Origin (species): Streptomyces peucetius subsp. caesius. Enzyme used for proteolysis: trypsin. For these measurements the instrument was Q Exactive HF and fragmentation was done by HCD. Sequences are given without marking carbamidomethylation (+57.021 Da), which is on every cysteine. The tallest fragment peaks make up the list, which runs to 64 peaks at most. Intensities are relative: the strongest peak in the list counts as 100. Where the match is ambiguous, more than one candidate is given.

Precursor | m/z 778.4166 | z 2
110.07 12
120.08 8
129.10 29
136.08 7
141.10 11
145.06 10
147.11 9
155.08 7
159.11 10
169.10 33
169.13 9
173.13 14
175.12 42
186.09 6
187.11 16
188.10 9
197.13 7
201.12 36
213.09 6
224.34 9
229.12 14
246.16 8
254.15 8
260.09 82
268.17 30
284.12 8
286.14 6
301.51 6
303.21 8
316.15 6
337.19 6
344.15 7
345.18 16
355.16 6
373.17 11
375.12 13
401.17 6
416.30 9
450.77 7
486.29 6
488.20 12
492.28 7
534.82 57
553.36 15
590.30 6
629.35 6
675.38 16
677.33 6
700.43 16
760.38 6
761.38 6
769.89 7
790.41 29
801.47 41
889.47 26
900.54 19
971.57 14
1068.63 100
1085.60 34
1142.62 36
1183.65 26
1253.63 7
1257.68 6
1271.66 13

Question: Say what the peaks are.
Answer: 110.07 is immonium H | 120.08 is immonium F | 141.10 is int. PA-CO | 145.06 is b2 | 169.10 is int. PA | 173.13 is int. VT-CO | 175.12 is y1 | 201.12 is int. VT | 213.09 is int. DP | 229.12 is int. DI | 260.09 is b3 | 268.17 is int. PAV | 284.12 is int. DPA | 286.14 is int. GDI | 303.21 is y2 | 344.15 is int. DID | 345.18 is a4 | 355.16 is b4-H2O | 373.17 is b4 | 401.17 is int. GDID | 416.30 is y3 | 450.77 is y7++ | 486.29 is y8++ | 488.20 is b5 | 534.82 is y9++ | 553.36 is y4 | 700.43 is y5 | 769.89 is prec-NH3++ | 801.47 is y6 | 900.54 is y7 | 971.57 is y8 | 1068.63 is y9 | 1183.65 is y10

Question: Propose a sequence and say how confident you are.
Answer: {"SGDIDPAVTFHLKR": 0.99}